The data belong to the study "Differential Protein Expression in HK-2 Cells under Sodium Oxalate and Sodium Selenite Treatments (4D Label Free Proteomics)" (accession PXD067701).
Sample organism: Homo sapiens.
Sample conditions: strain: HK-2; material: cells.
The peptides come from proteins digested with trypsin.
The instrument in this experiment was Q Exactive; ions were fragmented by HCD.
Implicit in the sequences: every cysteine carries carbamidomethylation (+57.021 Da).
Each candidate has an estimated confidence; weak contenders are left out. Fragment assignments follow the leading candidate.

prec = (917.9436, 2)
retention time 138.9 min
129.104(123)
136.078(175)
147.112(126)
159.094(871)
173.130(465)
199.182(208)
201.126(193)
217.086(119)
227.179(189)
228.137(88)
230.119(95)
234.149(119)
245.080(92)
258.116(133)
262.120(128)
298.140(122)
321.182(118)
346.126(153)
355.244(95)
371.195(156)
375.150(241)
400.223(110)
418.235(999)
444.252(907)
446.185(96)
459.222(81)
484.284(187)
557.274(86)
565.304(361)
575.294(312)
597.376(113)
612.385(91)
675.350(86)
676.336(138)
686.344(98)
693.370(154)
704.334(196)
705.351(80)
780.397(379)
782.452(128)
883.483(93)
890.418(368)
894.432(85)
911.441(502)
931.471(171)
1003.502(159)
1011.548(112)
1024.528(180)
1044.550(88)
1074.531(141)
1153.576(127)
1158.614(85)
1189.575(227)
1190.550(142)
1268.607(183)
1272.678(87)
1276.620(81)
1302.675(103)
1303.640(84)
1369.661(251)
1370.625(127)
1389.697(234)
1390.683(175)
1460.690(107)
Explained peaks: 147.112: y1+ +K, 444.252: y4+ +PAE, 575.294: y5+ +M, 704.334: y6+ +E, 890.418: y7+ +W, 1003.502: y8+ +L, 1074.531: y9+ +A, 1189.575: y10+ +D, 1302.675: y11+ +L, 1389.697: y12+ +S, 1460.690: y13+ +A, 375.150: b3+ +GMW, 446.185: b4+ +A, 129.104: y1-H2O+, 557.274: y5-H2O+, 686.344: y12-H2O++, 298.140: int(PAE), 159.094: immonium W
Best candidate: GMWASLDALWEMPAEK
Estimated confidence: 99%
Elemental formula: C83H123N19O24S2
Calculated monoisotopic mass: 1833.8430 Da
Precursor error: +16.2 ppm
Explained intensity: 36%
Bonds covered: 11 of 15
Measured neutral mass: 1833.873 Da
Residues whose order the peaks leave open: G1-W3, P13-E15